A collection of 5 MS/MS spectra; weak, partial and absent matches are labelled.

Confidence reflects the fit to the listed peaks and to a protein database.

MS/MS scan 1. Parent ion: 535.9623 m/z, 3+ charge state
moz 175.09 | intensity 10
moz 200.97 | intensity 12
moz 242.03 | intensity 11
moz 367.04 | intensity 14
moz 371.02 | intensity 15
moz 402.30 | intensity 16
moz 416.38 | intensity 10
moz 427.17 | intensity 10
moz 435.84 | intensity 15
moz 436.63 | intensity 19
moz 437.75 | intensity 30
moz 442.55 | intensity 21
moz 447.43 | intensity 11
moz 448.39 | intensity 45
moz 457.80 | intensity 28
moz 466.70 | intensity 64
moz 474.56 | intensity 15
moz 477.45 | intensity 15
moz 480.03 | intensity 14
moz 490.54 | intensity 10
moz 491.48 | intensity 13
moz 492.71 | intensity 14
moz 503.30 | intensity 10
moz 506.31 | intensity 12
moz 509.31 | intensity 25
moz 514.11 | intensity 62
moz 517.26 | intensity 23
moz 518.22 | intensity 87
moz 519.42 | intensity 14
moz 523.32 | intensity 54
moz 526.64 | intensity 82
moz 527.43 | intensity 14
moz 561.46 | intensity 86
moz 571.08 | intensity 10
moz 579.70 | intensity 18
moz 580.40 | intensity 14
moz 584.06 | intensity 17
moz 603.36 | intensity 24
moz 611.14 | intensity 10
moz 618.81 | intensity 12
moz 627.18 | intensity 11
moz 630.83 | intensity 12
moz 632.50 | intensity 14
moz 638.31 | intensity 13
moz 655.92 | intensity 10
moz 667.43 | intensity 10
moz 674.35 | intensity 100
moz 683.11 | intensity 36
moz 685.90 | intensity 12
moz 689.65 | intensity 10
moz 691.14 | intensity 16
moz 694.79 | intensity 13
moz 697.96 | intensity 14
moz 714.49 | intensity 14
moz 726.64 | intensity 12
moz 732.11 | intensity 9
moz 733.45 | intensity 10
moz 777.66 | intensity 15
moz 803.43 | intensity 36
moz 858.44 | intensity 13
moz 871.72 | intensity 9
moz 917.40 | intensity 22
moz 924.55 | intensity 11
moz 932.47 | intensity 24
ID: LKTPYEAELIETAK (prob. 99%)
Mods: none | Precursor mass error: -0.7 ppm | Backbone bonds with an ion: 9 of 13 | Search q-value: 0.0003 | From protein: Fructose-bisphosphate aldolase, glycosomal (ALD, P07752)
Fragment matches:
moz 175.09 | intensity 10 | ann ?
moz 200.97 | intensity 12 | ann ?
moz 242.03 | intensity 11 | ann ?
moz 367.04 | intensity 14 | ann ?
moz 371.02 | intensity 15 | ann ?
moz 402.30 | intensity 16 | ann y(7)++ or b(7)++
moz 416.38 | intensity 10 | ann ?
moz 427.17 | intensity 10 | ann ?
moz 435.84 | intensity 15 | ann ?
moz 436.63 | intensity 19 | ann ?
moz 437.75 | intensity 30 | ann y(8)++
moz 442.55 | intensity 21 | ann ?
moz 447.43 | intensity 11 | ann ?
moz 448.39 | intensity 45 | ann y(4)+
moz 457.80 | intensity 28 | ann ?
moz 466.70 | intensity 64 | ann b(8)++
moz 474.56 | intensity 15 | ann ?
moz 477.45 | intensity 15 | ann ?
moz 480.03 | intensity 14 | ann ?
moz 490.54 | intensity 10 | ann ?
moz 491.48 | intensity 13 | ann ?
moz 492.71 | intensity 14 | ann ?
moz 503.30 | intensity 10 | ann ?
moz 506.31 | intensity 12 | ann ?
moz 509.31 | intensity 25 | ann ?
moz 514.11 | intensity 62 | ann ?
moz 517.26 | intensity 23 | ann ?
moz 518.22 | intensity 87 | ann ?
moz 519.42 | intensity 14 | ann ?
moz 523.32 | intensity 54 | ann b(9)++
moz 526.64 | intensity 82 | ann ?
moz 527.43 | intensity 14 | ann ?
moz 561.46 | intensity 86 | ann y(5)+
moz 571.08 | intensity 10 | ann ?
moz 579.70 | intensity 18 | ann ?
moz 580.40 | intensity 14 | ann ?
moz 584.06 | intensity 17 | ann y(10)++
moz 603.36 | intensity 24 | ann b(5)+
moz 611.14 | intensity 10 | ann ?
moz 618.81 | intensity 12 | ann ?
moz 627.18 | intensity 11 | ann ?
moz 630.83 | intensity 12 | ann ?
moz 632.50 | intensity 14 | ann y(11)++
moz 638.31 | intensity 13 | ann ?
moz 655.92 | intensity 10 | ann ?
moz 667.43 | intensity 10 | ann ?
moz 674.35 | intensity 100 | ann y(6)+
moz 683.11 | intensity 36 | ann y(12)++
moz 685.90 | intensity 12 | ann ?
moz 689.65 | intensity 10 | ann ?
moz 691.14 | intensity 16 | ann ?
moz 694.79 | intensity 13 | ann b(12)++
moz 697.96 | intensity 14 | ann ?
moz 714.49 | intensity 14 | ann ?
moz 726.64 | intensity 12 | ann ?
moz 732.11 | intensity 9 | ann ?
moz 733.45 | intensity 10 | ann ?
moz 777.66 | intensity 15 | ann ?
moz 803.43 | intensity 36 | ann y(7)+ or b(7)+
moz 858.44 | intensity 13 | ann ?
moz 871.72 | intensity 9 | ann ?
moz 917.40 | intensity 22 | ann ?
moz 924.55 | intensity 11 | ann ?
moz 932.47 | intensity 24 | ann b(8)+

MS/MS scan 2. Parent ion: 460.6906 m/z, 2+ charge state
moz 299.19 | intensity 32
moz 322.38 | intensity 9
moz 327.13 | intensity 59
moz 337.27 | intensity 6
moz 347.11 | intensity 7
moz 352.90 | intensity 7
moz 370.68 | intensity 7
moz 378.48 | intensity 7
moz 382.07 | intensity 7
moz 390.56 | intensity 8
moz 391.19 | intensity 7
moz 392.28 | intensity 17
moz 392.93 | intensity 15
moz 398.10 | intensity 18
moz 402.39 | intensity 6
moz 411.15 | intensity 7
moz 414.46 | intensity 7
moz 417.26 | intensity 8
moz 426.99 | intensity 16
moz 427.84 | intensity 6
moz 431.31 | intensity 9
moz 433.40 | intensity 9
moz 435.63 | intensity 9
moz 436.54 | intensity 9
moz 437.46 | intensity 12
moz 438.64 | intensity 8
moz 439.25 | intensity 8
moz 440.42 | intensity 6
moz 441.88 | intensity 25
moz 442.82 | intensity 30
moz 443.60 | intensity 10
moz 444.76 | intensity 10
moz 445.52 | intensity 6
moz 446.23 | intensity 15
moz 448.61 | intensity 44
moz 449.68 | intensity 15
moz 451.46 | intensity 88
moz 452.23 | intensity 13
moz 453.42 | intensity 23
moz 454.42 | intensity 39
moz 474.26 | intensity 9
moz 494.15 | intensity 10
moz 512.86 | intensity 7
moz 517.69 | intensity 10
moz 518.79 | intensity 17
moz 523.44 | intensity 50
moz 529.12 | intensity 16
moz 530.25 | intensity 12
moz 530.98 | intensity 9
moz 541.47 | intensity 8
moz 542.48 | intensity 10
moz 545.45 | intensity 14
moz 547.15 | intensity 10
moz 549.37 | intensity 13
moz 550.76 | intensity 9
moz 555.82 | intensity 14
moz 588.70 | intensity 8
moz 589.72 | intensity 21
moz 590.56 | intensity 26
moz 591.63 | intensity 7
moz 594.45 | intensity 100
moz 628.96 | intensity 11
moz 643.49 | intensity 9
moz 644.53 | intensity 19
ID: YYAMGC[+57.0215]R (prob. 80%)
Fragment matches:
moz 299.19 | intensity 32 | ann a(2)+
moz 322.38 | intensity 9 | ann ?
moz 327.13 | intensity 59 | ann b(2)+
moz 337.27 | intensity 6 | ann ?
moz 347.11 | intensity 7 | ann ?
moz 352.90 | intensity 7 | ann ?
moz 370.68 | intensity 7 | ann ?
moz 378.48 | intensity 7 | ann ?
moz 382.07 | intensity 7 | ann ?
moz 390.56 | intensity 8 | ann ?
moz 391.19 | intensity 7 | ann ?
moz 392.28 | intensity 17 | ann y(3)+
moz 392.93 | intensity 15 | ann ?
moz 398.10 | intensity 18 | ann b(3)+
moz 402.39 | intensity 6 | ann ?
moz 411.15 | intensity 7 | ann ?
moz 414.46 | intensity 7 | ann ?
moz 417.26 | intensity 8 | ann ?
moz 426.99 | intensity 16 | ann ?
moz 427.84 | intensity 6 | ann ?
moz 431.31 | intensity 9 | ann ?
moz 433.40 | intensity 9 | ann ?
moz 435.63 | intensity 9 | ann ?
moz 436.54 | intensity 9 | ann ?
moz 437.46 | intensity 12 | ann ?
moz 438.64 | intensity 8 | ann ?
moz 439.25 | intensity 8 | ann ?
moz 440.42 | intensity 6 | ann ?
moz 441.88 | intensity 25 | ann ?
moz 442.82 | intensity 30 | ann ?
moz 443.60 | intensity 10 | ann ?
moz 444.76 | intensity 10 | ann ?
moz 445.52 | intensity 6 | ann ?
moz 446.23 | intensity 15 | ann ?
moz 448.61 | intensity 44 | ann ?
moz 449.68 | intensity 15 | ann ?
moz 451.46 | intensity 88 | ann p-H2O++
moz 452.23 | intensity 13 | ann ?
moz 453.42 | intensity 23 | ann ?
moz 454.42 | intensity 39 | ann ?
moz 474.26 | intensity 9 | ann ?
moz 494.15 | intensity 10 | ann ?
moz 512.86 | intensity 7 | ann ?
moz 517.69 | intensity 10 | ann ?
moz 518.79 | intensity 17 | ann ?
moz 523.44 | intensity 50 | ann y(4)+
moz 529.12 | intensity 16 | ann b(4)+
moz 530.25 | intensity 12 | ann ?
moz 530.98 | intensity 9 | ann ?
moz 541.47 | intensity 8 | ann ?
moz 542.48 | intensity 10 | ann ?
moz 545.45 | intensity 14 | ann ?
moz 547.15 | intensity 10 | ann ?
moz 549.37 | intensity 13 | ann ?
moz 550.76 | intensity 9 | ann ?
moz 555.82 | intensity 14 | ann ?
moz 588.70 | intensity 8 | ann ?
moz 589.72 | intensity 21 | ann ?
moz 590.56 | intensity 26 | ann ?
moz 591.63 | intensity 7 | ann ?
moz 594.45 | intensity 100 | ann y(5)+
moz 628.96 | intensity 11 | ann ?
moz 643.49 | intensity 9 | ann ?
moz 644.53 | intensity 19 | ann ?

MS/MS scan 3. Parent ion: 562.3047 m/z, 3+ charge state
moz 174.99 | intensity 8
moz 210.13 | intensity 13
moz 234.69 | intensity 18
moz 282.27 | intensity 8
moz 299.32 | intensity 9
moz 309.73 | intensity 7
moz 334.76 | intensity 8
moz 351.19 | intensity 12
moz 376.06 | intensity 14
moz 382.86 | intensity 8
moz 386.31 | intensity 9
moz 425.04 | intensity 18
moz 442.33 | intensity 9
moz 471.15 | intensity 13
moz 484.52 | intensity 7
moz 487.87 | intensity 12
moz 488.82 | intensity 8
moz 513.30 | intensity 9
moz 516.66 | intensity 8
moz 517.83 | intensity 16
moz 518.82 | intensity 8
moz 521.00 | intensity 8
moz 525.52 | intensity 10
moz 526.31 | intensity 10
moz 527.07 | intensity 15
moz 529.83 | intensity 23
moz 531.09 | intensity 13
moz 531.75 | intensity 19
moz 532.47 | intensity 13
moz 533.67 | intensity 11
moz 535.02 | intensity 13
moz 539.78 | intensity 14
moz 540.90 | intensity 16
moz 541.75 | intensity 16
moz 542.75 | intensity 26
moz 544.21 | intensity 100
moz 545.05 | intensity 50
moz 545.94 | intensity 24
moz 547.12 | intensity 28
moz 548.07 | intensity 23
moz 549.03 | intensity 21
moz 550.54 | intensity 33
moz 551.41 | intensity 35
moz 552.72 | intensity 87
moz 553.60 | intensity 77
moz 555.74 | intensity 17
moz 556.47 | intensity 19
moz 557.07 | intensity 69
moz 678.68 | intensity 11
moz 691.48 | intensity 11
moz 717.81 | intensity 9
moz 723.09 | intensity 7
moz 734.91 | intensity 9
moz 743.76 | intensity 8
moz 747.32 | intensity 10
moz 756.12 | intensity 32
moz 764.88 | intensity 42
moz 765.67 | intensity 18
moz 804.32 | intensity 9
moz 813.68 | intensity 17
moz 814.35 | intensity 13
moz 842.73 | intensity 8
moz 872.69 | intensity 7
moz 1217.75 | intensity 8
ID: RFAGIGLSNTAEHRR (prob. 99%)
Mods: none | Precursor mass error: +0.3 ppm | Backbone bonds with an ion: 8 of 14 | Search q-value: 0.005 | From protein: Fructose-bisphosphate aldolase, glycosomal (ALD, P07752)
Fragment matches:
moz 174.99 | intensity 8 | ann y(1)+
moz 210.13 | intensity 13 | ann ?
moz 234.69 | intensity 18 | ann y(3)++
moz 282.27 | intensity 8 | ann ?
moz 299.32 | intensity 9 | ann y(4)++
moz 309.73 | intensity 7 | ann ?
moz 334.76 | intensity 8 | ann y(5)++
moz 351.19 | intensity 12 | ann ?
moz 376.06 | intensity 14 | ann ?
moz 382.86 | intensity 8 | ann ?
moz 386.31 | intensity 9 | ann ?
moz 425.04 | intensity 18 | ann ?
moz 442.33 | intensity 9 | ann y(7)++
moz 471.15 | intensity 13 | ann ?
moz 484.52 | intensity 7 | ann ?
moz 487.87 | intensity 12 | ann ?
moz 488.82 | intensity 8 | ann ?
moz 513.30 | intensity 9 | ann ?
moz 516.66 | intensity 8 | ann ?
moz 517.83 | intensity 16 | ann ?
moz 518.82 | intensity 8 | ann ?
moz 521.00 | intensity 8 | ann ?
moz 525.52 | intensity 10 | ann ?
moz 526.31 | intensity 10 | ann ?
moz 527.07 | intensity 15 | ann ?
moz 529.83 | intensity 23 | ann ?
moz 531.09 | intensity 13 | ann ?
moz 531.75 | intensity 19 | ann ?
moz 532.47 | intensity 13 | ann ?
moz 533.67 | intensity 11 | ann ?
moz 535.02 | intensity 13 | ann ?
moz 539.78 | intensity 14 | ann ?
moz 540.90 | intensity 16 | ann ?
moz 541.75 | intensity 16 | ann ?
moz 542.75 | intensity 26 | ann y(9)++
moz 544.21 | intensity 100 | ann ?
moz 545.05 | intensity 50 | ann ?
moz 545.94 | intensity 24 | ann ?
moz 547.12 | intensity 28 | ann ?
moz 548.07 | intensity 23 | ann ?
moz 549.03 | intensity 21 | ann ?
moz 550.54 | intensity 33 | ann ?
moz 551.41 | intensity 35 | ann ?
moz 552.72 | intensity 87 | ann ?
moz 553.60 | intensity 77 | ann ?
moz 555.74 | intensity 17 | ann ?
moz 556.47 | intensity 19 | ann p-H2O+++
moz 557.07 | intensity 69 | ann ?
moz 678.68 | intensity 11 | ann ?
moz 691.48 | intensity 11 | ann y(13)++
moz 717.81 | intensity 9 | ann ?
moz 723.09 | intensity 7 | ann ?
moz 734.91 | intensity 9 | ann ?
moz 743.76 | intensity 8 | ann ?
moz 747.32 | intensity 10 | ann ?
moz 756.12 | intensity 32 | ann b(14)++
moz 764.88 | intensity 42 | ann y(14)++
moz 765.67 | intensity 18 | ann ?
moz 804.32 | intensity 9 | ann ?
moz 813.68 | intensity 17 | ann ?
moz 814.35 | intensity 13 | ann ?
moz 842.73 | intensity 8 | ann ?
moz 872.69 | intensity 7 | ann ?
moz 1217.75 | intensity 8 | ann b(12)+

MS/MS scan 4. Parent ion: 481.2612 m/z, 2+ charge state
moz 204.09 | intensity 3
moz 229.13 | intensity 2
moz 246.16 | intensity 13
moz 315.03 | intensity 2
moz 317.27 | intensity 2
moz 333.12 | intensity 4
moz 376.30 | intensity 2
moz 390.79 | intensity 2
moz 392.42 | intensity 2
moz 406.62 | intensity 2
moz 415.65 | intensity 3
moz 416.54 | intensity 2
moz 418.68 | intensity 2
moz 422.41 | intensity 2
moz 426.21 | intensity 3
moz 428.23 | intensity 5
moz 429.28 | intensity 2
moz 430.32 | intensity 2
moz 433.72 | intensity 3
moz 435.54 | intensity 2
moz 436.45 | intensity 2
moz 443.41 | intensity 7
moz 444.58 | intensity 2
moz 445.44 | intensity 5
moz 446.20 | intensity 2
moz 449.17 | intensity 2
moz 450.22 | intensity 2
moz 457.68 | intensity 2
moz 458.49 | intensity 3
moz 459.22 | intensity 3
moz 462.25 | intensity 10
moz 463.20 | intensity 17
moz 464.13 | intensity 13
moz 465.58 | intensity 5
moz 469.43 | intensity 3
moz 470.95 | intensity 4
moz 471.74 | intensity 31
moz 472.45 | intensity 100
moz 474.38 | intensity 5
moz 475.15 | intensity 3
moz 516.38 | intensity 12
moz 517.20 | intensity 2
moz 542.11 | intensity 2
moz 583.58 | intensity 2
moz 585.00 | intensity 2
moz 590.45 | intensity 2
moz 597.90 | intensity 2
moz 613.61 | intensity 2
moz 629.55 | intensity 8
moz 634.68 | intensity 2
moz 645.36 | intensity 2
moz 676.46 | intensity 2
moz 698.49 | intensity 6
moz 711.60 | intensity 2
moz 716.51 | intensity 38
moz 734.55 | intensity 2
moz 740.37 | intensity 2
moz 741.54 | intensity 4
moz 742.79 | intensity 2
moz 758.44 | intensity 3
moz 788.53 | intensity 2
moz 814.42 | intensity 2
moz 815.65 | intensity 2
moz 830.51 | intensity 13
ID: MNSLAQLGK (prob. 99%)
Mods: none | Precursor mass error: +1.7 ppm | Backbone bonds with an ion: 7 of 8 | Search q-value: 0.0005 | From protein: Fructose-bisphosphate aldolase, glycosomal (ALD, P07752)
Fragment matches:
moz 204.09 | intensity 3 | ann ?
moz 229.13 | intensity 2 | ann b(2)-NH3+
moz 246.16 | intensity 13 | ann b(2)+
moz 315.03 | intensity 2 | ann ?
moz 317.27 | intensity 2 | ann y(3)+
moz 333.12 | intensity 4 | ann b(3)+
moz 376.30 | intensity 2 | ann ?
moz 390.79 | intensity 2 | ann ?
moz 392.42 | intensity 2 | ann ?
moz 406.62 | intensity 2 | ann ?
moz 415.65 | intensity 3 | ann ?
moz 416.54 | intensity 2 | ann ?
moz 418.68 | intensity 2 | ann ?
moz 422.41 | intensity 2 | ann ?
moz 426.21 | intensity 3 | ann ?
moz 428.23 | intensity 5 | ann ?
moz 429.28 | intensity 2 | ann ?
moz 430.32 | intensity 2 | ann ?
moz 433.72 | intensity 3 | ann ?
moz 435.54 | intensity 2 | ann ?
moz 436.45 | intensity 2 | ann ?
moz 443.41 | intensity 7 | ann ?
moz 444.58 | intensity 2 | ann ?
moz 445.44 | intensity 5 | ann y(4)+
moz 446.20 | intensity 2 | ann ?
moz 449.17 | intensity 2 | ann ?
moz 450.22 | intensity 2 | ann ?
moz 457.68 | intensity 2 | ann ?
moz 458.49 | intensity 3 | ann ?
moz 459.22 | intensity 3 | ann ?
moz 462.25 | intensity 10 | ann ?
moz 463.20 | intensity 17 | ann ?
moz 464.13 | intensity 13 | ann ?
moz 465.58 | intensity 5 | ann ?
moz 469.43 | intensity 3 | ann ?
moz 470.95 | intensity 4 | ann ?
moz 471.74 | intensity 31 | ann ?
moz 472.45 | intensity 100 | ann p-H2O++
moz 474.38 | intensity 5 | ann ?
moz 475.15 | intensity 3 | ann ?
moz 516.38 | intensity 12 | ann y(5)+
moz 517.20 | intensity 2 | ann ?
moz 542.11 | intensity 2 | ann ?
moz 583.58 | intensity 2 | ann ?
moz 585.00 | intensity 2 | ann ?
moz 590.45 | intensity 2 | ann ?
moz 597.90 | intensity 2 | ann ?
moz 613.61 | intensity 2 | ann ?
moz 629.55 | intensity 8 | ann y(6)+
moz 634.68 | intensity 2 | ann ?
moz 645.36 | intensity 2 | ann b(6)+
moz 676.46 | intensity 2 | ann ?
moz 698.49 | intensity 6 | ann y(7)-H2O+
moz 711.60 | intensity 2 | ann ?
moz 716.51 | intensity 38 | ann y(7)+
moz 734.55 | intensity 2 | ann ?
moz 740.37 | intensity 2 | ann ?
moz 741.54 | intensity 4 | ann ?
moz 742.79 | intensity 2 | ann ?
moz 758.44 | intensity 3 | ann b(7)+
moz 788.53 | intensity 2 | ann ?
moz 814.42 | intensity 2 | ann ?
moz 815.65 | intensity 2 | ann ?
moz 830.51 | intensity 13 | ann y(8)+

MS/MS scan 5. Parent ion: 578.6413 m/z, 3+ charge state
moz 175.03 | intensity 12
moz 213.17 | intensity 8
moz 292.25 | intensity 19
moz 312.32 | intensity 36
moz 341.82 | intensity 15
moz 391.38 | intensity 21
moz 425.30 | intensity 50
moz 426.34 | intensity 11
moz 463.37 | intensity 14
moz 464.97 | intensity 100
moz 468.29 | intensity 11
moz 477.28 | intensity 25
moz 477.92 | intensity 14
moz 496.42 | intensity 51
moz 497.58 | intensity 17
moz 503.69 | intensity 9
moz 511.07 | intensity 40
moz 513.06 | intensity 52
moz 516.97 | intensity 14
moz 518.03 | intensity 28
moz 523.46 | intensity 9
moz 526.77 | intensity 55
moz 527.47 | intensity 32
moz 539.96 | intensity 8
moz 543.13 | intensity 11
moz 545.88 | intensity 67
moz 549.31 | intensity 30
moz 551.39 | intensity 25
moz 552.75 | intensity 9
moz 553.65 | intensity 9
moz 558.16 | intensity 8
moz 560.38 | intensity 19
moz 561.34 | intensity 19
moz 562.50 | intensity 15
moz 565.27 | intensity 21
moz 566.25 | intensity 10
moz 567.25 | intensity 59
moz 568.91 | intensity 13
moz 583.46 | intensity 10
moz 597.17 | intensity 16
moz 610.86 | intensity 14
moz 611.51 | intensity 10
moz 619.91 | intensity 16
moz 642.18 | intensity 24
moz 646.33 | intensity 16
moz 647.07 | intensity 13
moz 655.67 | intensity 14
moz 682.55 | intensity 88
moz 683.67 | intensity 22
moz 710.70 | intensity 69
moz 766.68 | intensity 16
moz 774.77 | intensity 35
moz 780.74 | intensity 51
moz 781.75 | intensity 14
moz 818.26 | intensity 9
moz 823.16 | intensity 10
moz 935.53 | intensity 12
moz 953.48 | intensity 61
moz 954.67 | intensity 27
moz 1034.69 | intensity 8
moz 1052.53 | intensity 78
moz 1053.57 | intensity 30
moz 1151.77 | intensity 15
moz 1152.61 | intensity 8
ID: VSQHVWSEVVSALHR (prob. 99%)
Mods: none | Precursor mass error: +0.7 ppm | Backbone bonds with an ion: 12 of 14 | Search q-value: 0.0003 | From protein: Fructose-bisphosphate aldolase, glycosomal (ALD, P07752)
Fragment matches:
moz 175.03 | intensity 12 | ann y(1)+
moz 213.17 | intensity 8 | ann y(3)++
moz 292.25 | intensity 19 | ann y(5)++
moz 312.32 | intensity 36 | ann y(2)+
moz 341.82 | intensity 15 | ann y(6)++
moz 391.38 | intensity 21 | ann y(7)++
moz 425.30 | intensity 50 | ann y(3)+
moz 426.34 | intensity 11 | ann y(3)+ isotope
moz 463.37 | intensity 14 | ann ?
moz 464.97 | intensity 100 | ann ?
moz 468.29 | intensity 11 | ann ?
moz 477.28 | intensity 25 | ann b(8)++
moz 477.92 | intensity 14 | ann ?
moz 496.42 | intensity 51 | ann y(4)+
moz 497.58 | intensity 17 | ann y(4)+ isotope
moz 503.69 | intensity 9 | ann ?
moz 511.07 | intensity 40 | ann ?
moz 513.06 | intensity 52 | ann ?
moz 516.97 | intensity 14 | ann y(13)+++
moz 518.03 | intensity 28 | ann b(9)-H2O++
moz 523.46 | intensity 9 | ann ?
moz 526.77 | intensity 55 | ann b(9)++
moz 527.47 | intensity 32 | ann ?
moz 539.96 | intensity 8 | ann ?
moz 543.13 | intensity 11 | ann ?
moz 545.88 | intensity 67 | ann y(14)+++
moz 549.31 | intensity 30 | ann ?
moz 551.39 | intensity 25 | ann b(5)+
moz 552.75 | intensity 9 | ann ?
moz 553.65 | intensity 9 | ann ?
moz 558.16 | intensity 8 | ann ?
moz 560.38 | intensity 19 | ann ?
moz 561.34 | intensity 19 | ann ?
moz 562.50 | intensity 15 | ann ?
moz 565.27 | intensity 21 | ann ?
moz 566.25 | intensity 10 | ann ?
moz 567.25 | intensity 59 | ann ?
moz 568.91 | intensity 13 | ann ?
moz 583.46 | intensity 10 | ann y(5)+
moz 597.17 | intensity 16 | ann ?
moz 610.86 | intensity 14 | ann b(11)-H2O++
moz 611.51 | intensity 10 | ann ?
moz 619.91 | intensity 16 | ann b(11)++
moz 642.18 | intensity 24 | ann y(11)++
moz 646.33 | intensity 16 | ann ?
moz 647.07 | intensity 13 | ann ?
moz 655.67 | intensity 14 | ann b(12)++
moz 682.55 | intensity 88 | ann y(6)+
moz 683.67 | intensity 22 | ann y(6)+ isotope
moz 710.70 | intensity 69 | ann y(12)++
moz 766.68 | intensity 16 | ann ?
moz 774.77 | intensity 35 | ann y(13)++
moz 780.74 | intensity 51 | ann b(14)++
moz 781.75 | intensity 14 | ann ?
moz 818.26 | intensity 9 | ann y(14)++
moz 823.16 | intensity 10 | ann ?
moz 935.53 | intensity 12 | ann b(8)-H2O+
moz 953.48 | intensity 61 | ann b(8)+
moz 954.67 | intensity 27 | ann b(8)+ isotope
moz 1034.69 | intensity 8 | ann b(9)-H2O+
moz 1052.53 | intensity 78 | ann b(9)+
moz 1053.57 | intensity 30 | ann b(9)+ isotope
moz 1151.77 | intensity 15 | ann b(10)+
moz 1152.61 | intensity 8 | ann b(10)+ isotope

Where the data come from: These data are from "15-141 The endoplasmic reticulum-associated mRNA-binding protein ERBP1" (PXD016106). The material is from Trypanosoma brucei. The study characterises the Trypanosoma brucei ER-associated mRNA-binding protein ERBP1. Proteins co-purifying with TAP-tagged ERBP1 from bloodstream-form cells were identified by LC-MS in three independent experiments, with TAP-GFP cell lines as control. Recorded for this sample: material: bloodstream-form cells, affinity-purified protein complexes; extract: tandem affinity purification eluate. Digestion of the proteins employed trypsin. Instrument: LTQ Orbitrap (fragmentation by CID). Fragment tolerance: 0.5 m/z.